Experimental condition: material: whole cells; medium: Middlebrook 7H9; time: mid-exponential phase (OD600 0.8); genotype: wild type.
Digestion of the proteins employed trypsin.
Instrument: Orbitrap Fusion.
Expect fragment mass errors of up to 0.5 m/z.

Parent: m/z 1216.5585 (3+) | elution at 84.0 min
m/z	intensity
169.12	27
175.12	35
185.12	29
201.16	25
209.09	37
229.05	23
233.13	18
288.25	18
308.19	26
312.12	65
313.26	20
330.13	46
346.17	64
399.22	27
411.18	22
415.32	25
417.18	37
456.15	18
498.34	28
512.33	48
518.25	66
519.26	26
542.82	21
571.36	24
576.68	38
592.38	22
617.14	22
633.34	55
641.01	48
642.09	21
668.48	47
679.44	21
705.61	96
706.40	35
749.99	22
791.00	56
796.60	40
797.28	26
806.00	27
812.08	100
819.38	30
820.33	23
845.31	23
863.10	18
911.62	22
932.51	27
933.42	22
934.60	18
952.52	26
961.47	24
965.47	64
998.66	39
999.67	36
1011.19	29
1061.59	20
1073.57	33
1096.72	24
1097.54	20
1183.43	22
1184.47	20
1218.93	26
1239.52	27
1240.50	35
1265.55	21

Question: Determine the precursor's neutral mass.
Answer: 3646.654 Da, which is the difference m/z − 1.00728 multiplied by 3.

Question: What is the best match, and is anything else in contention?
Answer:
#1 AHVFHSWSAQEEISPMTVTAAQGSYLWDGDGNR, 0.99

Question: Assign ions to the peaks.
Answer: 175.12: y1, 346.17: y3, 518.25: y5, 633.34: y6, 819.38: y7, 932.51: y8, 1239.52: y11, 209.09: b2, 308.19: b3, 592.38: b5, 679.44: b6, 952.52: b8, 512.33: b9(2+), 641.01: b11(2+), 705.61: b12(2+), 1096.72: b20-H2O(2+), 519.26: y5 M+1

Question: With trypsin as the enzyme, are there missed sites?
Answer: None.

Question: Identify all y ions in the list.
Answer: y1, y3, y5, y6, y7, y8 and y11.

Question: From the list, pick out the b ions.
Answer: b2, b3, b5, b6, b8, b9, b11 and b12.